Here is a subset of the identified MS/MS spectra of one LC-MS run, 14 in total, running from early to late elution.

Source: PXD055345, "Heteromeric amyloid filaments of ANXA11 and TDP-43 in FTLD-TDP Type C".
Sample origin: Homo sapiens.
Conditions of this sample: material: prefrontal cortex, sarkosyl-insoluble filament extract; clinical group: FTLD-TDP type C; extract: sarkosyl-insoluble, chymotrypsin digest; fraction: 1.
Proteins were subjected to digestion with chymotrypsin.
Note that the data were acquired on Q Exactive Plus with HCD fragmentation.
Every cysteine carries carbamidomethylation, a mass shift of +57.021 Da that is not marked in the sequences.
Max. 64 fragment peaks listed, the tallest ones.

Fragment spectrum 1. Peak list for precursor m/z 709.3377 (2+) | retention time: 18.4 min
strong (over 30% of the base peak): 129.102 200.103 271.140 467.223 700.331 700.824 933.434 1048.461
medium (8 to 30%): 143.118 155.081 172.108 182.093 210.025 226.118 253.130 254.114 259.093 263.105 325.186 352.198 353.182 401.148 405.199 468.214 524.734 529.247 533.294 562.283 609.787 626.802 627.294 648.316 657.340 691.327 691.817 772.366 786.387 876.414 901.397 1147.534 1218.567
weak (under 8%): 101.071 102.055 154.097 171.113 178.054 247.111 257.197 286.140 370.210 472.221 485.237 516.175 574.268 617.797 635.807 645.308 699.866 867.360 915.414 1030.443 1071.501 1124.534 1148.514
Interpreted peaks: 405.199: y3, 533.294: y4, 648.316: y5, 876.414: y7, 933.434: y8, 467.223: y8^2+, 1048.461: y9, 524.734: y9^2+, 1147.534: y10, 574.268: y10^2+, 1218.567: y11, 609.787: y11^2+, 645.308: y12^2+, 200.103: b2, 271.140: b3, 370.210: b4, 485.237: b5, 635.807: b12^2+, 259.093: y2-H2O, 1030.443: y9-H2O, 182.093: b2-H2O, 253.130: b3-H2O, 254.114: b3-NH3, 352.198: b4-H2O, 353.182: b4-NH3, 468.214: b5-NH3, 867.360: b9-H2O, 1124.534: b11-NH3, 562.283: b11-H2O^2+, 626.802: b12-H2O^2+, 627.294: b12-NH3^2+, 101.071: a1, 172.108: a2, 700.331: parent-H2O^2+, 700.824: parent-NH3^2+, 143.118: internal AV-CO, 155.081: internal GP, 171.113: internal AV, 257.197: internal KK, 286.140: internal AVD, 401.148: internal DGPM, 472.221: internal PMDK, 102.055: imm E
Ranking:
1) QAAVDGPMDKKEE | 99%
Molecular formula: C58H96N16O23S | Error: +3.8 ppm

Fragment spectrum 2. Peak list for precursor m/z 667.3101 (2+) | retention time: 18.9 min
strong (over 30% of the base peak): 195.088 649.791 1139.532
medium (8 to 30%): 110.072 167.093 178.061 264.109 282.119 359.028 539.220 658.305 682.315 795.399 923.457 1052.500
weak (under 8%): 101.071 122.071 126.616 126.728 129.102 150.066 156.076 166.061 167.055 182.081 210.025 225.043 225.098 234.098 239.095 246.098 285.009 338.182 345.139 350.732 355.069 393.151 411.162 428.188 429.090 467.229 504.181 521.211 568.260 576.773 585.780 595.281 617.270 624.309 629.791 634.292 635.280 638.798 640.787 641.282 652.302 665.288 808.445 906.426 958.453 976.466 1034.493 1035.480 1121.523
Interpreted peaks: 182.081: y1, 338.182: y2, 467.229: y3, 595.281: y4, 682.315: y5, 795.399: y6, 923.457: y7, 1052.500: y8, 1139.532: y9, 638.798: y10^2+, 195.088: b2, 282.119: b3, 411.162: b4, 539.220: b5, 652.302: b6, 576.773: b10^2+, 665.288: y5-NH3, 906.426: y7-NH3, 1034.493: y8-H2O, 1035.480: y8-NH3, 1121.523: y9-H2O, 629.791: y10-H2O^2+, 264.109: b3-H2O, 393.151: b4-H2O, 521.211: b5-H2O, 634.292: b6-H2O, 635.280: b6-NH3, 568.260: b10-NH3^2+, 167.093: a2, 624.309: a6, 658.305: parent-H2O^2+, 225.098: internal HS, 345.139: internal SEQ, 101.071: imm Q, 110.072: imm H
Ranking:
1) GHSEQISQERY | 99%
Molecular formula: C55H84N18O21 | Error: -0.1 ppm

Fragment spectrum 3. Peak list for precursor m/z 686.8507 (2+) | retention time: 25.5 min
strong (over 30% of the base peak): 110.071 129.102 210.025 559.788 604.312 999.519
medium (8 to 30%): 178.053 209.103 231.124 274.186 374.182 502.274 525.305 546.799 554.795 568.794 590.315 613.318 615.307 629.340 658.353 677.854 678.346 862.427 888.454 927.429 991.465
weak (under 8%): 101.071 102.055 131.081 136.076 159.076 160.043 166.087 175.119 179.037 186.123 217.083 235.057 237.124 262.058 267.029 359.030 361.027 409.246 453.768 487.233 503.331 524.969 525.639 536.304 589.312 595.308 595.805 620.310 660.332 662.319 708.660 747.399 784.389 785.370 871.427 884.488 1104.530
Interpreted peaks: 166.087: y1, 237.124: y2, 374.182: y3, 502.274: y4, 589.312: y5, 536.304: y9^2+, 629.340: y11^2+, 784.389: b7, 871.427: b8, 999.519: b9, 568.794: b10^2+, 604.312: b11^2+, 559.788: b10-H2O^2+, 595.308: b11-H2O^2+, 595.805: b11-NH3^2+, 677.854: parent-H2O^2+, 678.346: parent-NH3^2+, 209.103: internal HA, 101.071: imm Q, 102.055: imm E, 110.071: imm H
Ranking:
1) DGEVRQVSKHAF | 99%
Molecular formula: C59H93N19O19 | Error: -1.9 ppm

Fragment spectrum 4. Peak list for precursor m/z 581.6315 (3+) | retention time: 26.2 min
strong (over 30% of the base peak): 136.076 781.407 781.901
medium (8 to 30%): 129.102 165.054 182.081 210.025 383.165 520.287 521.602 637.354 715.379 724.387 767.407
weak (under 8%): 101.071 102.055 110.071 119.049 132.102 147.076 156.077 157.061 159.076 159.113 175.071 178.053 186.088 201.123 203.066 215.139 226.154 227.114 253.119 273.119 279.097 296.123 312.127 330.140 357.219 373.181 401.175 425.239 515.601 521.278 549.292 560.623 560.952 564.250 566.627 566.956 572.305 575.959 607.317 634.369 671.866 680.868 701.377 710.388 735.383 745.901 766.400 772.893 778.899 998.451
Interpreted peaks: 182.081: y1, 296.123: y2, 998.451: y9, 520.287: b4, 637.354: b11^2+, 680.868: b12^2+, 724.387: b13^2+, 781.407: b14^2+, 279.097: y2-NH3, 227.114: b2-NH3, 671.866: b12-H2O^2+, 715.379: b13-H2O^2+, 772.893: b14-NH3^2+, 575.959: parent-NH3^3+, 147.076: internal SS-CO, 157.061: internal SS-H2O, 159.076: internal GT, 175.071: internal SS, 203.066: internal DS, 226.154: internal PK, 136.076: imm Y
Ranking:
1) SRIYPKGTRVDSSNY | 99%
Molecular formula: C75H119N23O25 | Error: -1.2 ppm

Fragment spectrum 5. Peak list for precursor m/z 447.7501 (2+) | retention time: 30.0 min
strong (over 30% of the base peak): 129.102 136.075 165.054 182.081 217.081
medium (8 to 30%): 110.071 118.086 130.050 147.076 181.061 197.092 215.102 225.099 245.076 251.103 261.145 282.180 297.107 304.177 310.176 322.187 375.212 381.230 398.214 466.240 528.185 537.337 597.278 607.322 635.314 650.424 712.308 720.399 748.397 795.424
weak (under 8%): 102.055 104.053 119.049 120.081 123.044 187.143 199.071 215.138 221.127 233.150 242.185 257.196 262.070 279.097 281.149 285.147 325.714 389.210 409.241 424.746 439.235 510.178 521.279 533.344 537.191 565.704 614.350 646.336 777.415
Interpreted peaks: 118.086: y1, 281.149: y2, 409.241: y3, 537.337: y4, 650.424: y5, 325.714: y5^2+, 245.076: b2, 614.350: b5, 777.415: b6, 389.210: b6^2+, 381.230: y6-H2O^2+, 217.081: a2, 439.235: parent-NH3^2+, 533.344: internal IKKY, 102.055: imm E, 136.075: imm Y
Ranking:
1) DEIKKYV | 99%
Molecular formula: C41H67N9O13 | Error: -0.2 ppm

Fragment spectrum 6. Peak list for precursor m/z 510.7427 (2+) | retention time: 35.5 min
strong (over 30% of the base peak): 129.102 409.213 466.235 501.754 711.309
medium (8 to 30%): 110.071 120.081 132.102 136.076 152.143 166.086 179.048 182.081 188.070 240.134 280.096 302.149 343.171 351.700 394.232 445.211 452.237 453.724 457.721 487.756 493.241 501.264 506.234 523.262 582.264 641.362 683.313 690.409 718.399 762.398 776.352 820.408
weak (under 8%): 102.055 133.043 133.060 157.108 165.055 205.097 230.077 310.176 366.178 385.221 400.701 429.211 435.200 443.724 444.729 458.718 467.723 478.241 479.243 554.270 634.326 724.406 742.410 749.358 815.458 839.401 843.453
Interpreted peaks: 182.081: y1, 310.176: y2, 749.358: y5, 435.200: b3, 582.264: b4, 711.309: b5, 839.401: b6, 366.178: y5-H2O^2+, 554.270: a4, 683.313: a5, 102.055: imm E, 120.081: imm F, 136.076: imm Y
Ranking:
1) RDYFEKY | 90%
Molecular formula: C48H65N11O14 | Error: -0.4 ppm

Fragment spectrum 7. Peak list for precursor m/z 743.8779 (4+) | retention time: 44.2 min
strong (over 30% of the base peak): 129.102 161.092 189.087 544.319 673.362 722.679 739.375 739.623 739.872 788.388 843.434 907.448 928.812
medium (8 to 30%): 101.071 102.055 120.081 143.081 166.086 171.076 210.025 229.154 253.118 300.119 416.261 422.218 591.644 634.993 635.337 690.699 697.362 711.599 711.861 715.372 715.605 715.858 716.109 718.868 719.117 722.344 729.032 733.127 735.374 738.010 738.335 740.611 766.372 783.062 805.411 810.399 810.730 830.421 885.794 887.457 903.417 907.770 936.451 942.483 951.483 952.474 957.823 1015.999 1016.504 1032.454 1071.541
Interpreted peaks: 416.261: y3, 544.319: y4, 673.362: y5, 788.388: y6, 903.417: y7, 1032.454: y8, 766.372: y12^2+, 830.421: y13^2+, 591.644: y14^3+, 951.483: y15^2+, 1015.999: y16^2+, 805.411: y19^3+, 885.794: y21^3+, 928.812: y22^3+, 957.823: y23^3+, 189.087: b2, 715.372: b6, 843.434: b7, 422.218: b7^2+, 1071.541: b9, 690.699: b17^3+, 729.032: b18^3+, 810.399: b20^3+, 171.076: b2-H2O, 300.119: b3-H2O, 697.362: b6-H2O, 161.092: a2, 739.375: parent-H2O^4+, 739.623: parent-NH3^4+, 101.071: imm Q, 102.055: imm E, 739.872: parent-NH3^4+ iso1, 810.730: b20^3+ iso1, 1016.504: y16^2+ iso1
Ranking:
1) TSEQLRQVEELKKKDQEDDEQQRL | 99%
Molecular formula: C122H206N38O48 | Error: -0.7 ppm

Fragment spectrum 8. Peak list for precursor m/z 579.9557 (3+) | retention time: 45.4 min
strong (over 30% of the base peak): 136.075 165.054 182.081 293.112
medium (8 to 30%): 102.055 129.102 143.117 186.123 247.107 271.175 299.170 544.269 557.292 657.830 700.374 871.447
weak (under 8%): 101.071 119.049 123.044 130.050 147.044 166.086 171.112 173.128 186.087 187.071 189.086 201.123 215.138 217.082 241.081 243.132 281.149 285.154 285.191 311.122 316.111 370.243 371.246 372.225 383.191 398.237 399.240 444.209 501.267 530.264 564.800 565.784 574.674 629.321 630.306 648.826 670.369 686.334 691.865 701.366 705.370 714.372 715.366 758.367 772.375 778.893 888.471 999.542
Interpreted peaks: 182.081: y1, 311.122: y2, 285.191: b3, 372.225: b4, 501.267: b5, 630.306: b6, 758.367: b7, 871.447: b8, 999.542: b9, 564.800: b10^2+, 629.321: b11^2+, 657.830: b12^2+, 714.372: b13^2+, 778.893: b14^2+, 293.112: y2-H2O, 648.826: b12-H2O^2+, 705.370: b13-H2O^2+, 129.102: a2, 143.117: internal GI-CO, 171.112: internal GI, 186.123: internal GK, 187.071: internal EG, 189.086: internal SE-CO, 215.138: internal IE-CO, 217.082: internal SE, 243.132: internal IE, 316.111: internal EEG, 370.243: internal QLK, 444.209: internal KEEG, 101.071: imm Q, 102.055: imm E, 136.075: imm Y
Ranking:
1) VGKSEEQLKEEGIEY | 99%
Molecular formula: C75H120N18O29 | Error: -0.9 ppm

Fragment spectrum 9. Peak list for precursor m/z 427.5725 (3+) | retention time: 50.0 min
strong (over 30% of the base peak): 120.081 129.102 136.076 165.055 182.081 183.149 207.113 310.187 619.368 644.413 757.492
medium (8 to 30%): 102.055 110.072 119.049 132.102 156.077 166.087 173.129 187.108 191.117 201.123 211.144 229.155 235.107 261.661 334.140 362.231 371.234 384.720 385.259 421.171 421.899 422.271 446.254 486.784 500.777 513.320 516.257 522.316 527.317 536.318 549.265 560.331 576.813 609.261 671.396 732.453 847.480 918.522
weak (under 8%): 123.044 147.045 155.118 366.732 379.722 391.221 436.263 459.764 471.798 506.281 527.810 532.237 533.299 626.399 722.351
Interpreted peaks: 132.102: y1, 229.155: y2, 385.259: y3, 522.316: y4, 261.661: y4^2+, 619.368: y5, 310.187: y5^2+, 732.453: y6, 366.732: y6^2+, 847.480: y7, 918.522: y8, 459.764: y8^2+, 533.299: y9^2+, 576.813: y10^2+, 549.265: b5, 211.144: y2-H2O, 532.237: b5-NH3, 421.899: parent-NH3^3+, 334.140: internal FAD, 391.221: internal PHR, 421.171: internal SFAD, 110.072: imm H, 120.081: imm F
Ranking:
1) KSFADLPHRPL | 90%
Molecular formula: C59H93N17O15 | Error: -6.3 ppm

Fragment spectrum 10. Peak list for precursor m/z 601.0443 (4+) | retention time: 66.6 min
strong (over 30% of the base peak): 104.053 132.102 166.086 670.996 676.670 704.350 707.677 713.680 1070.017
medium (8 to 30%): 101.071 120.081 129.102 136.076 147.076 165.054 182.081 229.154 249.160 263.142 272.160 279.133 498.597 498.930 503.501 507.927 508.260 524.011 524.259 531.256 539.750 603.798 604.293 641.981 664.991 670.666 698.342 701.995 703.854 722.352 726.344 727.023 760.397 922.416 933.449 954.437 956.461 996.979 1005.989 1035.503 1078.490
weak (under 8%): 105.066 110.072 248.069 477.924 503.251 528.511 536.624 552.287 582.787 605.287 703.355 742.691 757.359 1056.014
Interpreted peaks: 132.102: y1, 263.142: y2, 1078.490: b10, 539.750: b10^2+, 603.798: b11^2+, 604.293: b16^3+, 641.981: b17^3+, 1005.989: b18^2+, 670.996: b18^3+, 1070.017: b19^2+, 713.680: b19^3+, 757.359: b20^3+, 996.979: b18-H2O^2+, 147.076: a2, 101.071: imm Q, 104.053: imm M
Ranking:
1) SSSKRMNTGEKTTMRDLSQML | 90%
Molecular formula: C95H169N31O35S3 | Error: -3.3 ppm

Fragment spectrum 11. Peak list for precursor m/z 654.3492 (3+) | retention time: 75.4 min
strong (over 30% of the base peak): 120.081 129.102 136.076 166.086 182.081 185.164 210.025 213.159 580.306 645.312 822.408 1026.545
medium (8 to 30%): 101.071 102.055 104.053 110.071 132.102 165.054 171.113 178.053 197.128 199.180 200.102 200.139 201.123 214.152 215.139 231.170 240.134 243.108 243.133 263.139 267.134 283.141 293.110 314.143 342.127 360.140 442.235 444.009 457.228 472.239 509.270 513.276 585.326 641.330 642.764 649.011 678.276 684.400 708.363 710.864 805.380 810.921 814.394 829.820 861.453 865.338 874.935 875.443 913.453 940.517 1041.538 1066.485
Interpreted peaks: 182.081: y1, 509.270: y4, 580.306: y5, 708.363: y6, 822.408: y7, 874.935: y15^2+, 213.159: b2, 457.228: b4, 585.326: b5, 1026.545: b9, 293.110: y2-NH3, 805.380: y7-NH3, 185.164: a2, 314.143: internal NQA, 472.239: internal VDEK, 101.071: imm Q, 102.055: imm E, 136.076: imm Y, 875.443: y15^2+ iso1
Ranking:
1) IVDEKVLNDINQAKAQY | 99%
Molecular formula: C86H141N23O29 | Error: -0.4 ppm

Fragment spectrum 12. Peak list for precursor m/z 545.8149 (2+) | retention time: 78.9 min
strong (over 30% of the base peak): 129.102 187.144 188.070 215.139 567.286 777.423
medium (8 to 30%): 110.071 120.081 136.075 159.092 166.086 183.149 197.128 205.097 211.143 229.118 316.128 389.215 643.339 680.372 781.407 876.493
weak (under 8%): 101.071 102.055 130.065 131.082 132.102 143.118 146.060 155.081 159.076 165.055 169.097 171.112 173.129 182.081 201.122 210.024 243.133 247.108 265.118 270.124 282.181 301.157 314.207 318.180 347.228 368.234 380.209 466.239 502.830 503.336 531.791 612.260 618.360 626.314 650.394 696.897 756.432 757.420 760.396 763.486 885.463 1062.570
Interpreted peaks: 166.086: y1, 466.239: y4, 567.286: y5, 680.372: y6, 777.423: y7, 389.215: y7^2+, 876.493: y8, 215.139: b2, 314.207: b3, 760.396: y7-NH3, 380.209: y7-H2O^2+, 197.128: b2-H2O, 187.144: a2, 131.082: internal TG-CO, 159.076: internal TG, 183.149: internal PI-CO, 211.143: internal PI, 120.081: imm F
Ranking:
1) TLVPITGRSF | 99%
Molecular formula: C50H83N13O14 | Error: -2.7 ppm

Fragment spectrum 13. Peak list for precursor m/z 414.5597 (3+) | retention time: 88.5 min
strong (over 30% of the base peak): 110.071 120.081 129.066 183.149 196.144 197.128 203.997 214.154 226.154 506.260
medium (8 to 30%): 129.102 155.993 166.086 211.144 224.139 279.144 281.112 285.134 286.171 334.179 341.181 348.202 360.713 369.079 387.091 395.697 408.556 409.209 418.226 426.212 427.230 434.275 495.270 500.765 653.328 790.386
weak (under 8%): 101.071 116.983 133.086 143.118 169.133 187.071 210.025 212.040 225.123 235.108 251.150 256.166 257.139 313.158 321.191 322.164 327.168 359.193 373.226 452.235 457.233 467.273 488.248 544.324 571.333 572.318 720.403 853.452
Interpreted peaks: 166.086: y1, 281.112: y2, 409.209: y3, 506.260: y4, 653.328: y5, 327.168: y5^2+, 790.386: y6, 395.697: y6^2+, 452.235: y7^2+, 500.765: y8^2+, 334.179: y8^3+, 488.248: y4-H2O, 224.139: b2-H2O, 225.123: b2-NH3, 321.191: b3-H2O, 434.275: b4-H2O, 571.333: b5-H2O, 572.318: b5-NH3, 286.171: b5-H2O^2+, 101.071: a1, 214.154: a2, 408.556: parent-H2O^3+, 183.149: internal IP-CO, 211.144: internal IP, 226.154: internal PK, 251.150: internal IH, 257.139: internal HF-CO, 285.134: internal HF, 341.181: internal PKD, 348.202: internal PIH, 495.270: internal PIHF, 110.071: imm H, 120.081: imm F
Ranking:
1) QIPIHFPKDF | 99%
Molecular formula: C61H88N14O14 | Error: -2.6 ppm

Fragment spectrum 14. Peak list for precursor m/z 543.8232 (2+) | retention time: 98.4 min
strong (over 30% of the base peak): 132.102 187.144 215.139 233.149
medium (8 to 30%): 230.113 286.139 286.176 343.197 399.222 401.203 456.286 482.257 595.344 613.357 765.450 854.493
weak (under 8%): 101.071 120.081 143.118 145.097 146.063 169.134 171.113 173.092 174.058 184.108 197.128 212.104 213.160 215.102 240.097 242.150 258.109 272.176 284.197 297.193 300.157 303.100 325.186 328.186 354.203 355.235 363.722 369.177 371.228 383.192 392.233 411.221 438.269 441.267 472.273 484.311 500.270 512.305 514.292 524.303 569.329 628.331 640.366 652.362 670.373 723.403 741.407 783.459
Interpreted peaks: 132.102: y1, 233.149: y2, 215.139: b2, 286.176: b3, 401.203: b4, 500.270: b5, 613.357: b6, 783.459: b8, 854.493: b9, 343.197: y4-H2O, 456.286: y5-H2O, 197.128: b2-H2O, 383.192: b4-H2O, 482.257: b5-H2O, 595.344: b6-H2O, 765.450: b8-H2O, 187.144: a2, 472.273: a5, 143.118: internal LG-CO, 145.097: internal AT-CO, 171.113: internal LG, 173.092: internal AT, 212.104: internal GAT-H2O, 213.160: internal VL, 215.102: internal DV, 230.113: internal GAT, 242.150: internal LGA, 284.197: internal LLG, 286.139: internal ADV, 300.157: internal LAD, 328.186: internal DVL, 355.235: internal LLGA, 399.222: internal LADV, 441.267: internal DVLL
Ranking:
1) TLADVLLGATL | 99%
Molecular formula: C49H87N11O16 | Error: -1.3 ppm